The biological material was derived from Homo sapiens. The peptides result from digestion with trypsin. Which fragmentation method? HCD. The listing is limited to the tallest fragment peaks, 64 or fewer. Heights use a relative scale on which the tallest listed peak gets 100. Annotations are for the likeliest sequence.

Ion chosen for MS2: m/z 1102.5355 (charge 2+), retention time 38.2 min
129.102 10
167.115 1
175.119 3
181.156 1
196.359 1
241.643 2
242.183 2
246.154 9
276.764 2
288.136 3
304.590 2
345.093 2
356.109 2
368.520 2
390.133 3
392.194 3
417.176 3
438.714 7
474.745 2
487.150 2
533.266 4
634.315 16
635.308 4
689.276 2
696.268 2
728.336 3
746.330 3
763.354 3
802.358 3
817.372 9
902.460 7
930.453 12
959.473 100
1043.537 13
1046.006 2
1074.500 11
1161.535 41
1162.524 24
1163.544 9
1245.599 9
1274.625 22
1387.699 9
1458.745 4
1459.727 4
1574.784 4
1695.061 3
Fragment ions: 175.119 [y(1)], 246.154 [y(2)], 533.266 [y(5)], 634.315 [y(6)], 763.354 [y(7)], 959.473 [y(9)], 1074.500 [y(10)], 1161.535 [y(11)], 1274.625 [y(12)], 1387.699 [y(13)], 1458.745 [y(14)], 1046.006 [y(19)++], 242.183 [b(2)], 746.330 [b(6)], 817.372 [b(7)], 930.453 [b(8)], 1043.537 [b(9)], 1245.599 [b(11)], 902.460 [a(8)], 390.133 [int(MEE)]
Top candidate: IKMEEDALLSDPVETSAEAR (99%)
PTMs: none; Calculated monoisotopic mass: 2203.0678 Da; Intensity explained: 73%; Protein: Rho GTPase-activating protein 36 (ARHGAP36, Q6ZRI8); Residues: 464-483; Species: Homo sapiens; Observed mass: 2203.056 Da; Residues the ladder does not order: M3-D6, P12-V13, S16-E18